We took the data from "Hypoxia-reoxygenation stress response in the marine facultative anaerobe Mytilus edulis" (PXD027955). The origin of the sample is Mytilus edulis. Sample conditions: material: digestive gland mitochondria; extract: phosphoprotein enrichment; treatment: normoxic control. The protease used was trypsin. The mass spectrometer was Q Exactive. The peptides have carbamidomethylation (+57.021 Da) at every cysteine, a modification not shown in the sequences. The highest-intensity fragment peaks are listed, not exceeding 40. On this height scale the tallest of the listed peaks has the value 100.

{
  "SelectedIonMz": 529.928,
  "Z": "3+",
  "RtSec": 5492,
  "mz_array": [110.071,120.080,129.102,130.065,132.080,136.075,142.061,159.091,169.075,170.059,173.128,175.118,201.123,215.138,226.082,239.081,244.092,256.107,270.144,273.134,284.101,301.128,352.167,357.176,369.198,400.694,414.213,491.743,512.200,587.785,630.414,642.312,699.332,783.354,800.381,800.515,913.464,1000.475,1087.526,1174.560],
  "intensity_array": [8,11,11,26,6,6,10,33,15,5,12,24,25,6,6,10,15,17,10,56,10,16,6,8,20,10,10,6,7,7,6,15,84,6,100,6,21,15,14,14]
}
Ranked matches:
* NWLSSSLTGLCGHR [confident, 99%]
Mods: only the fixed ones
Monoisotopic mass: 1586.7624 Da
Share of listed intensity explained: 73%
Cleavages seen: 9 of 13
Observed mass: 1586.762 Da
Residues whose order the peaks leave open: N1-W2, L10-C11, G12-H13
Peak labels:
m/z 110.071: immonium H
m/z 159.091: immonium W
m/z 173.128: internal LS-CO
m/z 175.118: y1
m/z 201.123: internal LS
m/z 215.138: internal LT
m/z 273.134: a2
m/z 284.101: b2-NH3
m/z 301.128: b2
m/z 369.198: y3
m/z 400.694: y7²⁺
m/z 414.213: b3
m/z 491.743: y9-H2O²⁺
m/z 512.200: y4-NH3
m/z 587.785: y11²⁺
m/z 642.312: y5
m/z 699.332: y6
m/z 783.354: y7-NH3
m/z 800.381: y7
m/z 913.464: y8
m/z 1087.526: y10
m/z 1174.560: y11